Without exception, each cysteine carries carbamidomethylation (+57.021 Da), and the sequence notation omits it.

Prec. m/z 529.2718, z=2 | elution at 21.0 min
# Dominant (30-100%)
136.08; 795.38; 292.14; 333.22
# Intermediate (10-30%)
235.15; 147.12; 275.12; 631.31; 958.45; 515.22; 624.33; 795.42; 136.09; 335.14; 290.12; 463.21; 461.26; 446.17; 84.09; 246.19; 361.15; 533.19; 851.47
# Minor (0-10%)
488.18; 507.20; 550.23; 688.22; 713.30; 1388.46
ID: VYGNYQSVK (confident)
Chemical formula: C48H72N12O15; Precursor mass error: +4.8 ppm; Bond coverage: 5 of 8
Peak labels:
a2: 235.15
y3: 333.22
int YGN: 335.14
y4: 461.26
y5: 624.33
y7: 795.38
y8: 958.45

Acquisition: The sample: organism: Helicobacter pylori. Digestion of the proteins employed trypsin.